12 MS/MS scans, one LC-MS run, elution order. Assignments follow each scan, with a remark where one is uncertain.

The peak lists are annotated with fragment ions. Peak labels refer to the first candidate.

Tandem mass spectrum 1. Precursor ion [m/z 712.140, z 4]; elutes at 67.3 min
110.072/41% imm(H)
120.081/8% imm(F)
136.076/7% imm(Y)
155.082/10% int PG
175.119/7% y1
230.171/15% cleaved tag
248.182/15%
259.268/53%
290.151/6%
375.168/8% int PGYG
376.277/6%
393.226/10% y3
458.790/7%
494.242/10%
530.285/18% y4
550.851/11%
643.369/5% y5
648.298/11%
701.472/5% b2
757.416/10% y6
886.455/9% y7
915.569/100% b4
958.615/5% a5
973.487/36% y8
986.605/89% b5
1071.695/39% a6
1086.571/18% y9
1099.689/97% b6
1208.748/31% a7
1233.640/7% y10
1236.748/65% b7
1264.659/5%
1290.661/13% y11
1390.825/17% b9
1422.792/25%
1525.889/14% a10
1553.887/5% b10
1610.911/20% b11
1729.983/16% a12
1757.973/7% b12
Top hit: (+229.16)-NK(+229.16)VDAIHPGYGFLSENIHFAR with an M+2 precursor (99%)
Mods: a TMT 6/10/11-plex tag on the N-terminus and a TMT 6/10/11-plex tag on K2; Calculated monoisotopic mass: 2842.5284 Da; Matched intensity: 83%; Protein's organism: Bacillus subtilis; Order taken from the database: N1-K2, V3-D4, P8-G9, F19-A20

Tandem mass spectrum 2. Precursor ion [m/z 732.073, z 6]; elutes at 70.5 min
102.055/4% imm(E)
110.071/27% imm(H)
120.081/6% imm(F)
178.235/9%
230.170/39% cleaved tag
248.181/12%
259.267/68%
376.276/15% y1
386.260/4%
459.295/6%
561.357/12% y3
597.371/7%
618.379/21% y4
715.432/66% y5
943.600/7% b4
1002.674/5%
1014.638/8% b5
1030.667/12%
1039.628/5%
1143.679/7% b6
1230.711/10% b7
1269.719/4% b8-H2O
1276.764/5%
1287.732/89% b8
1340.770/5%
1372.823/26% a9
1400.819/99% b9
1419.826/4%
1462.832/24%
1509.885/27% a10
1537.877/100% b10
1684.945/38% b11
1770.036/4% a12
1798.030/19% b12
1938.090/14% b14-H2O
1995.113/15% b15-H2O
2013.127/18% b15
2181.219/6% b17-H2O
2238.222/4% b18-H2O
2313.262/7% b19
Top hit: (+229.16)-NK(+229.16)ELAESGIHFIGTGVSGGEEGALK(+229.16)GPSIM(+15.99)PGGQK(+229.16) with an M+2 precursor (90%)
Mods: a TMT 6/10/11-plex tag on the N-terminus, a TMT 6/10/11-plex tag on K2, a TMT 6/10/11-plex tag on K25, oxidation on M30 and a TMT 6/10/11-plex tag on K35; Calculated monoisotopic mass: 4384.3872 Da; Matched intensity: 81%; Protein's organism: Bacillus subtilis; Order taken from the database: N1-L4, G13-G15, V16-G19, E20-M30, G33-Q34

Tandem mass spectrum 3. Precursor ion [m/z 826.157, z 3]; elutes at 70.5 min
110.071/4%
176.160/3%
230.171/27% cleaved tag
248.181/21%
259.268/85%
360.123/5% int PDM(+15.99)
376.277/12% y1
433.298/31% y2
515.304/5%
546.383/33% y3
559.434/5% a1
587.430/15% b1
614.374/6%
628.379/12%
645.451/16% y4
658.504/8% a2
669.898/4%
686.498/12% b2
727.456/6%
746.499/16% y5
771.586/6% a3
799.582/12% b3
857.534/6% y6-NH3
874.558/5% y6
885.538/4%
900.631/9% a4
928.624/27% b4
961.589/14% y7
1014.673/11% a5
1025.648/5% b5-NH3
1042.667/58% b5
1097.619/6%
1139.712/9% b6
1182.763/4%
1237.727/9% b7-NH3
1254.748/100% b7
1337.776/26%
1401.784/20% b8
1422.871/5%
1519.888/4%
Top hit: (+229.16)-K(+229.16)VLENPDM(+15.99)ISQTVLGK(+229.16) with an M+1 precursor (99%)
Mods: a TMT 6/10/11-plex tag on the N-terminus, a TMT 6/10/11-plex tag on K1, oxidation on M8 and a TMT 6/10/11-plex tag on K16; Calculated monoisotopic mass: 2474.4387 Da; Matched intensity: 71%; Protein's organism: Bacillus subtilis; Order taken from the database: none

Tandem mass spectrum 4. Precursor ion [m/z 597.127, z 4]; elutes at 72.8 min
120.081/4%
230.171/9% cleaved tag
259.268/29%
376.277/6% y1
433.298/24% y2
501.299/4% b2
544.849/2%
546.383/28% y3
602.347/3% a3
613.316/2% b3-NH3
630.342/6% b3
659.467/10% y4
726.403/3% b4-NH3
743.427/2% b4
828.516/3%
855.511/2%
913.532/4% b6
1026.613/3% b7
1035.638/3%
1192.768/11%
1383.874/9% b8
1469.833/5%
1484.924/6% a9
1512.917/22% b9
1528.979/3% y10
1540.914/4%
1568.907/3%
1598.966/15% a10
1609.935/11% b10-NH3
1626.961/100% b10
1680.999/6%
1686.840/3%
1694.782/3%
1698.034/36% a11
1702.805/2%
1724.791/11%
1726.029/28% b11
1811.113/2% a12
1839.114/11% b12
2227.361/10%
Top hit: (+229.16)-RDELLGLK(+229.16)ENVIIGK(+229.16) with an M+1 precursor (99%)
Mods: a TMT 6/10/11-plex tag on the N-terminus, a TMT 6/10/11-plex tag on K8 and a TMT 6/10/11-plex tag on K15; Calculated monoisotopic mass: 2383.4771 Da; Matched intensity: 78%; Protein's organism: Bacillus subtilis; Order taken from the database: R1-D2

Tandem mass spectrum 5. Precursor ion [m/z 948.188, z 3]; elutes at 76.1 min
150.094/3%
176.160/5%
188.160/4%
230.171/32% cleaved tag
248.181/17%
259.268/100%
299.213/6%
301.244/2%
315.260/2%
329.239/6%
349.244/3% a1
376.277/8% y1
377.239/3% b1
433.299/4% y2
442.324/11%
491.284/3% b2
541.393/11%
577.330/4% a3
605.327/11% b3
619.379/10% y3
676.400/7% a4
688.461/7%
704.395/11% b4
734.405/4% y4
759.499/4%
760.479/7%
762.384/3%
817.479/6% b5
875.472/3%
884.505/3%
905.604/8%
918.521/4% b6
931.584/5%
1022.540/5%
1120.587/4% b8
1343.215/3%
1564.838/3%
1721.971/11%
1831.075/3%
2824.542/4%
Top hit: (+229.16)-FNNVLTSN(+0.98)GAEITGTK(+229.16)DWGK(+229.16) with an M+2 precursor (90%)
Mods: a TMT 6/10/11-plex tag on the N-terminus, deamidation on N8, a TMT 6/10/11-plex tag on K16 and a TMT 6/10/11-plex tag on K20; Calculated monoisotopic mass: 2839.5325 Da; Matched intensity: 32%; Protein's organism: Bacillus subtilis; Order taken from the database: S7-N8, G9-K16

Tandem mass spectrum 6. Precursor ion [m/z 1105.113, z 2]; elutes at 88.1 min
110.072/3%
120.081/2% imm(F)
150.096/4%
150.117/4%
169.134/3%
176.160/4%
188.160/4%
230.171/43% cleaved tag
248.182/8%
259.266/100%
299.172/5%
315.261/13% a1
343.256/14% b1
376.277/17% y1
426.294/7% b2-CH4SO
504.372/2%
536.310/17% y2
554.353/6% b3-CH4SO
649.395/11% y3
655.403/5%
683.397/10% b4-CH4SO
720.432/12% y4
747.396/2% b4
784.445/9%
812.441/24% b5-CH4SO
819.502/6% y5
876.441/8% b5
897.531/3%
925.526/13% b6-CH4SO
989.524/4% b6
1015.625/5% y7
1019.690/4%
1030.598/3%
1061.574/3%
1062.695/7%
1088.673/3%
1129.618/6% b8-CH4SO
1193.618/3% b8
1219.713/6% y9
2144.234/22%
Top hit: (+229.16)-LM(+15.99)QEEIFGPVVAIC(+57.02)K(+229.16) with an M+1 precursor (99%)
Mods: a TMT 6/10/11-plex tag on the N-terminus, oxidation on M2, carbamidomethylation on C14 and a TMT 6/10/11-plex tag on K15; Calculated monoisotopic mass: 2207.2100 Da; Matched intensity: 54%; Protein's organism: Bacillus subtilis; Order taken from the database: M2-E4, F7-G8, P9-V10

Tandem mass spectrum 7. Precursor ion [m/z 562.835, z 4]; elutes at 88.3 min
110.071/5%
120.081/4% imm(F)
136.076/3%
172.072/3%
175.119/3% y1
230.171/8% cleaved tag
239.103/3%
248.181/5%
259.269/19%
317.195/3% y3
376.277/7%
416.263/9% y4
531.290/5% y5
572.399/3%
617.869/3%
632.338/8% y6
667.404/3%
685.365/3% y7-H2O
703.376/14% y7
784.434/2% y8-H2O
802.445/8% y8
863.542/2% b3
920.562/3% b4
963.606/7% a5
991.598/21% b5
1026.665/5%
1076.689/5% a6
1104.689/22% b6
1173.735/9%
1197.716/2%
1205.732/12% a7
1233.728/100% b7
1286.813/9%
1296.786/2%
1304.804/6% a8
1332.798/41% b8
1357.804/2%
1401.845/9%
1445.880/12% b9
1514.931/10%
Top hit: (+229.16)-FK(+229.16)EGAIEVLVATDVAAR with an M+1 precursor (99%)
Mods: a TMT 6/10/11-plex tag on the N-terminus and a TMT 6/10/11-plex tag on K2; Calculated monoisotopic mass: 2246.3040 Da; Matched intensity: 74%; Protein's organism: Bacillus subtilis; Order taken from the database: F1-E3

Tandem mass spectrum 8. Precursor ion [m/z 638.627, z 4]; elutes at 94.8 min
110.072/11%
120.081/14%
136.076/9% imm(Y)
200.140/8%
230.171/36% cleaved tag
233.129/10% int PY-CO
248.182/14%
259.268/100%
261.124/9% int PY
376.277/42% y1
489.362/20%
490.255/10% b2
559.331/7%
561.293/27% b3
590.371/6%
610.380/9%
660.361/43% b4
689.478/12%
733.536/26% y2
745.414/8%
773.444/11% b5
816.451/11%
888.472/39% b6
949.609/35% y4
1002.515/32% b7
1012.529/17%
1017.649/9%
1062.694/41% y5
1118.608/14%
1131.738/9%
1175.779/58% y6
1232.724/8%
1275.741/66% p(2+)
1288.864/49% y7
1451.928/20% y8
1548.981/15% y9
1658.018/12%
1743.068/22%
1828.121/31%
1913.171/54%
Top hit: (+229.16)-MEAVLDNPYILITDK(+229.16)K(+229.16) with an M+1 precursor (99%)
Mods: a TMT 6/10/11-plex tag on the N-terminus, a TMT 6/10/11-plex tag on K15 and a TMT 6/10/11-plex tag on K16; Calculated monoisotopic mass: 2549.4747 Da; Matched intensity: 59%; Order taken from the database: M1-E2, T13-D14

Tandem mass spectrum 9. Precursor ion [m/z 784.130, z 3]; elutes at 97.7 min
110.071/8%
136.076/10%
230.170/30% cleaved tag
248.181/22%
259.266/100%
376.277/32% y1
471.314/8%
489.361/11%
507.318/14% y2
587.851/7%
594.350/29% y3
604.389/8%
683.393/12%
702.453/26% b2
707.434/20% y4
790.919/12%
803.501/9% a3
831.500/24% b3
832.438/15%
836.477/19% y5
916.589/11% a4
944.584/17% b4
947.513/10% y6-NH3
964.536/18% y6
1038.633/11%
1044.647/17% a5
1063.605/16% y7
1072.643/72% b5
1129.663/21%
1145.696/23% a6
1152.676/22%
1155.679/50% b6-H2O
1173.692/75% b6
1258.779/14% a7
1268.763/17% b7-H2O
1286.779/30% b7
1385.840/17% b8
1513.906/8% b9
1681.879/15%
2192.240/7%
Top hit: (+229.16)-K(+229.16)DELQTIVQELSMK(+229.16) with an M+1 precursor (99%)
Mods: a TMT 6/10/11-plex tag on the N-terminus, a TMT 6/10/11-plex tag on K1 and a TMT 6/10/11-plex tag on K14; Calculated monoisotopic mass: 2348.3594 Da; Matched intensity: 67%; Protein's organism: Bacillus subtilis; Order taken from the database: K1-D2

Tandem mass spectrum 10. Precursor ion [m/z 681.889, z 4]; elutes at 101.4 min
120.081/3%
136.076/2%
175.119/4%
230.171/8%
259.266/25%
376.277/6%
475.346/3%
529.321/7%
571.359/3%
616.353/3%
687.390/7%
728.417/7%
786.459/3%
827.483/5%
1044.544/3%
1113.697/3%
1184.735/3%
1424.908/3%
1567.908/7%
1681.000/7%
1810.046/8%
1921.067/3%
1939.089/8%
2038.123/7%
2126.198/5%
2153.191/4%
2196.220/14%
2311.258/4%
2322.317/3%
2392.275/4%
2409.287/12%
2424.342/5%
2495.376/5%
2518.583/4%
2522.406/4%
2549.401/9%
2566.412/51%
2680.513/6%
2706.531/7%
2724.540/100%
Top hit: unidentified

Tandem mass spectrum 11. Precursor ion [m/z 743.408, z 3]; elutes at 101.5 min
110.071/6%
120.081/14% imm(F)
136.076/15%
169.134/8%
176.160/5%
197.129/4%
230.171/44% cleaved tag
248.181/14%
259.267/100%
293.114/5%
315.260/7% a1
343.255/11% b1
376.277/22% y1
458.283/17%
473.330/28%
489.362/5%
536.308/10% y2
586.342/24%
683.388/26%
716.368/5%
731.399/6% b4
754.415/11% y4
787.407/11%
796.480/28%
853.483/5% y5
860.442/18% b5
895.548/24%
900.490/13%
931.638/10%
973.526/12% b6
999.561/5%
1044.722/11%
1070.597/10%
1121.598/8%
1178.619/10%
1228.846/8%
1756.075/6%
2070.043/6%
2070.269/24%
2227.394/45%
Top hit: (+229.16)-LMQEEIFGPVVAFC(+57.02)K(+229.16) with an M+2 precursor (99%)
Mods: a TMT 6/10/11-plex tag on the N-terminus, carbamidomethylation on C14 and a TMT 6/10/11-plex tag on K15; Calculated monoisotopic mass: 2225.1994 Da; Matched intensity: 25%; Protein's organism: Bacillus subtilis; Order taken from the database: M2-E4, F7-V10, A12-F13

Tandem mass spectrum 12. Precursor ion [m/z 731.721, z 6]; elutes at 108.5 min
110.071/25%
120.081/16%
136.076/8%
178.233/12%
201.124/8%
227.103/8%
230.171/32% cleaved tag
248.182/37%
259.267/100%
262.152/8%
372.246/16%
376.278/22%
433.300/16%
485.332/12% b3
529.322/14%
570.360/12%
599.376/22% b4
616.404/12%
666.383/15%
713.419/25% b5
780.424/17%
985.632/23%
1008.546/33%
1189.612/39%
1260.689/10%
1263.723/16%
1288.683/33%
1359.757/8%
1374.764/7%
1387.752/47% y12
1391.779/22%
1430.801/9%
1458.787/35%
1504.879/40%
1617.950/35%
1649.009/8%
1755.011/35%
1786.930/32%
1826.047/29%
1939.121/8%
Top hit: (+229.16)-ALANNPK(+229.16)VLLC(+57.02)DEATSALDPQTTDSILDLLSDINER with an M+1 precursor (50%) or (+229.16)-ALANNPK(+229.16)VLLC(+57.02)DEATSALDPQ(+0.98)TTDSILDLLSDINER (5%)

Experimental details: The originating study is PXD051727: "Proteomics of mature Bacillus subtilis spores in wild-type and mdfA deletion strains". Sample origin: Bacillus subtilis PY79. Experimental condition: strain: PY79; material: mature spores; extract: high pH reversed-phase peptide fraction; fraction: 6. The peptides result from digestion with trypsin. Spectra were acquired on Orbitrap Fusion.